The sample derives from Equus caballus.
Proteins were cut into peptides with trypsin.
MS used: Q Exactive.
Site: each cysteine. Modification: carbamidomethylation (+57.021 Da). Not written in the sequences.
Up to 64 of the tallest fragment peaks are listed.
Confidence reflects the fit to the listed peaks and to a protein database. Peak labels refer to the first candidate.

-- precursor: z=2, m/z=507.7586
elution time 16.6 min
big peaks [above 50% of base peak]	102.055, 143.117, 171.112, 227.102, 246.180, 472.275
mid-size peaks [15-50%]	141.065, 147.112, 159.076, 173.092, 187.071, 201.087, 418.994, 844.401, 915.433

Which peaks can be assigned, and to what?
ion	m/z
y1 +K	147.11
y2 +V	246.18
y4 +PE	472.28
y7 +EEN	844.40
y8 +A	915.43
b2 +VA	171.11
a2	143.12
internal AE-CO	173.09
internal AE	201.09
internal PE	227.10
imm(E)	102.06

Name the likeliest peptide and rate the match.
  VAEENPEVK	very high, 99%

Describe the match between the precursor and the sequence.
The error is -0.3 ppm relative to the theoretical m/z of 507.7587.